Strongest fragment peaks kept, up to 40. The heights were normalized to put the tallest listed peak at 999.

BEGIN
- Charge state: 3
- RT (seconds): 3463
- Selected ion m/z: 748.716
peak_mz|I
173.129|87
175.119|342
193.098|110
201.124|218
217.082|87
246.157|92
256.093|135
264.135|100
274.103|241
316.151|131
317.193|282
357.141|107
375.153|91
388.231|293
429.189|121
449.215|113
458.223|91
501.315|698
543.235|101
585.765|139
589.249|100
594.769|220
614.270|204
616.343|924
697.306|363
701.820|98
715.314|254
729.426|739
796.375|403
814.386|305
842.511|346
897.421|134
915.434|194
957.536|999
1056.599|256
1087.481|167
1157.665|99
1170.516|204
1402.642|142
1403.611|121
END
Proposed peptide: (cam)-YAHGGATVTGDTVDLLDLAAAR
Estimated probability: 55%
Close rivals: YAH(cam)GGATVTGDTVDLLDLAAAR (15%)
Observed mass: 2243.126 Da
Marked peaks (first sequence): y1 175.12; y2 246.16; y3 317.19; y4 388.23; y5 501.32; y6 616.34; y7 729.43; y8 842.51; y9 957.54; y10 1056.60; y11 1157.67; b3 429.19; b5 543.24; b6 614.27; b7 715.31; b8 814.39; b9 915.43; b9 2+ 458.22; b11 1087.48; b12 2+ 594.77; b14 2+ 701.82; b7-H2O 697.31; b8-H2O 796.38; b9-H2O 897.42; b9-H2O 2+ 449.22; b12-H2O 1170.52; b12-H2O 2+ 585.77; a1 193.10; a2 264.14; int. TV-CO 173.13; int. TV 201.12; int. DT 217.08; int. TGD-H2O 256.09; int. TGD 274.10; int. DTV 316.15; int. TGDT 375.15

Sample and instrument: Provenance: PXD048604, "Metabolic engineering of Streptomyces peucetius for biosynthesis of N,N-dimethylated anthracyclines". In terms of species, the sample is from Streptomyces peucetius subsp. caesius. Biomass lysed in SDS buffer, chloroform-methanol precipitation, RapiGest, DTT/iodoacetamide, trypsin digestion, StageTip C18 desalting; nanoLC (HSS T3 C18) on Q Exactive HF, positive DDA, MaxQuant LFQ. Proteolysis was carried out with trypsin. Setup: Q Exactive HF, HCD.